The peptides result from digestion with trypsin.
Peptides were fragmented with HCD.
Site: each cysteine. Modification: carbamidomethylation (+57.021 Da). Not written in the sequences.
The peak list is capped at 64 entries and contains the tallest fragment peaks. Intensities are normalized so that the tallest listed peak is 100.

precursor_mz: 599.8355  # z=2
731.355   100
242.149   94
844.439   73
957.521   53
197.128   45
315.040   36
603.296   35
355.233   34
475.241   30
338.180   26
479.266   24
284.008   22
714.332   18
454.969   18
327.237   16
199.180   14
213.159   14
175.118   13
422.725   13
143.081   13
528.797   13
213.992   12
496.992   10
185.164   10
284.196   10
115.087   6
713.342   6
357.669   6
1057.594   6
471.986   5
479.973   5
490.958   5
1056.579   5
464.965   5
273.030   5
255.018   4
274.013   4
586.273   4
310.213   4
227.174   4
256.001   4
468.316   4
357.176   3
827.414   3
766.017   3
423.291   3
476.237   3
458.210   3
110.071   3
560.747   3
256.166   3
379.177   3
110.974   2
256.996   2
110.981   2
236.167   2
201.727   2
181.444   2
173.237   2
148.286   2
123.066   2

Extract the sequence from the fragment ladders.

A precursor at m/z 599.8355 with charge 2+ means a neutral mass of 1197.656 Da.

y series from the C-terminal end, starting value H2O + H+ (19.018):
y1 175.118: +156.100 = R
y2 338.180: +163.062 = Y
y3 475.241: +137.061 = H
y4 603.296: +128.055 = Q
y5 731.355: +128.059 = Q
y6 844.439: +113.084 = L/I
y7 957.521: +113.082 = L/I
The last y ion falls 241.14 short of MH+, which corresponds to a gap consistent with L/I + Q

b series read N-terminus first; origin at a proton (1.007):
b2 143.081: +142.074 = a mass that would fit A + A
b3 242.149: +99.068 = V
b4 355.233: +113.084 = L/I
b5 468.316: +113.083 = L/I

These steps get as far as <gap 142.074>VLLQQHYR, leaving the gaps open. I and L are not distinguished.

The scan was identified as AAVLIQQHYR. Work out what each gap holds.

Gap 142.074 -> AA (142.074)
The peptide's calculated mass is 1197.662 Da.

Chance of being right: 99%
Annotated peaks: 110.071 imm(H) | 115.087 a2+ | 143.081 b2+ | 175.118 y1+ | 185.164 VL-CO internal | 199.180 LI-CO internal | 213.159 VL internal | 227.174 LI internal | 242.149 b3+ | 284.196 AVL internal | 327.237 a4+ | 338.180 y2+ | 355.233 b4+ | 357.669 y5-NH3++ | 422.725 y6++ | 458.210 y3-NH3+ | 468.316 b5+ | 475.241 y3+ | 479.266 y7++ | 528.797 y8++ | 586.273 y4-NH3+ | 603.296 y4+ | 714.332 y5-NH3+ | 731.355 y5+ | 827.414 y6-NH3+ | 844.439 y6+ | 957.521 y7+